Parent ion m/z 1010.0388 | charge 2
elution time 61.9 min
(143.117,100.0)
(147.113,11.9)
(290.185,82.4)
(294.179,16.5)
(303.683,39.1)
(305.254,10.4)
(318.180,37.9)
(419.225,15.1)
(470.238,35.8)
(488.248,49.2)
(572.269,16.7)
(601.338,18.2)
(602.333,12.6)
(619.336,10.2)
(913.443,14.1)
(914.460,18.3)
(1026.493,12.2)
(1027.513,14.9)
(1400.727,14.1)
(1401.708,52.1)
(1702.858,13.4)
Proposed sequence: [Carbamidomethyl]-IFTSIFQVINNIYDFK [tentative, 40%]
Precursor neutral mass: 2018.063 Da
Peak labels: 143.117 a1, 147.113 y1, 290.185 a2, 294.179 y2, 318.180 b2, 419.225 b3, 488.248 b4-H2O, 572.269 y4, 601.338 b5-H2O, 619.336 b5, 913.443 y7, 1400.727 y11

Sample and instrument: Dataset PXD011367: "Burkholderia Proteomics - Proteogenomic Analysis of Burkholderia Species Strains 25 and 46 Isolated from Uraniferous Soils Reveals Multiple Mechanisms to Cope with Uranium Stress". The analysed material came from Burkholderia sp. H5.7(2011). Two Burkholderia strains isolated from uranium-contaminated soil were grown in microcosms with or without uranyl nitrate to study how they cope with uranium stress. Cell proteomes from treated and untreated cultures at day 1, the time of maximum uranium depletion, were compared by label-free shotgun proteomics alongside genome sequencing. Sample details: strain: SRS-46; genome: SAMN08567954; material: cells; treatment: uranyl nitrate; dose: 1000 µM uranium; time: 1 day; medium: 4 M medium with 0.04% yeast extract. Cleavage enzyme: trypsin. The spectra were recorded on Q Exactive.